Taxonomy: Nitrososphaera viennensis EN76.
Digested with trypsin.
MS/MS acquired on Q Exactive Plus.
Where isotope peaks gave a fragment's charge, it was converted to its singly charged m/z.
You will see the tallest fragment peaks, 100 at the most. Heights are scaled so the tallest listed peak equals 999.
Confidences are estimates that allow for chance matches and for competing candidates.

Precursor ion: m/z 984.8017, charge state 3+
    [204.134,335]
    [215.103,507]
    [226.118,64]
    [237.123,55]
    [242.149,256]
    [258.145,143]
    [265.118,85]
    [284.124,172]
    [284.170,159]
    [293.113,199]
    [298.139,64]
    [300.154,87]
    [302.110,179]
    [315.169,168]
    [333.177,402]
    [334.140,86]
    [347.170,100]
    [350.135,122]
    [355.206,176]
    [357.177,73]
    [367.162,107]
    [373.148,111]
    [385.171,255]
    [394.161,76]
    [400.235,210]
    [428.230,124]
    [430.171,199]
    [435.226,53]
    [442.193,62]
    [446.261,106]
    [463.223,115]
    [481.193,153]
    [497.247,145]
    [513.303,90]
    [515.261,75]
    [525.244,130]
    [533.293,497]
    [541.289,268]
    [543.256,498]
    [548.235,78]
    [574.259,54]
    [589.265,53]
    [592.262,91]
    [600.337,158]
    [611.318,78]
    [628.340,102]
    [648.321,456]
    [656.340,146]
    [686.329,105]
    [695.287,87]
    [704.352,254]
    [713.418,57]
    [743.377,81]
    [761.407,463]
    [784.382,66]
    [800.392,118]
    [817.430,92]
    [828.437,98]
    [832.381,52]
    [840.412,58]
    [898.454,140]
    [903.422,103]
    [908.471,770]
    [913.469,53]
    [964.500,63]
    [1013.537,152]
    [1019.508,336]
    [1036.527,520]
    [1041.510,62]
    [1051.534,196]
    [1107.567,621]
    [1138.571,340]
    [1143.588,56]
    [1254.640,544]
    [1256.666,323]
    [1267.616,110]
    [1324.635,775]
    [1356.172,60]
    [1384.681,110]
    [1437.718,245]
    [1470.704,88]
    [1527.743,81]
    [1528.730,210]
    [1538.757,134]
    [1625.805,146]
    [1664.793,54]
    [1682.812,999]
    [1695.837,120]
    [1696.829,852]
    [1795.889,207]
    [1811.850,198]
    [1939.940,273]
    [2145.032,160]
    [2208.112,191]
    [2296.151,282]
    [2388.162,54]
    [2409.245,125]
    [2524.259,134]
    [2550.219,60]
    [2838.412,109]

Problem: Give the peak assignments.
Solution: 284.170: y2, 355.206: y3, 541.289: y4, 704.352: y5, 817.430: y6, 964.500: y7, 1051.534: y8, 1138.571: y9, 1267.616: y10, 1324.635: y11, 1437.718: y12, 1538.757: y13, 1625.805: y14, 1682.812: y15, 1795.889: y16, 898.454: y16++, 2145.032: y19, 2550.219: y22, 215.103: b2, 695.287: b6, 1664.793: y15-H2O, 284.124: b3-H2O, 385.171: b4-H2O, 548.235: b5-H2O, 258.145: int IGS, 300.154: int IAD, 350.135: int ADY, 394.161: int TYE, 435.226: int SSFL, 481.193: int STYE

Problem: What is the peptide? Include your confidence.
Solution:
#1 DVSTYEIADYIGSTLGESSFLYWAHK	near certain, 99%

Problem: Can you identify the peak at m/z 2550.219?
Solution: The peak at m/z 2550.219 is y22: the last 22 residues (YEIADYIGSTLGESSFLYWAHK), charge 1+.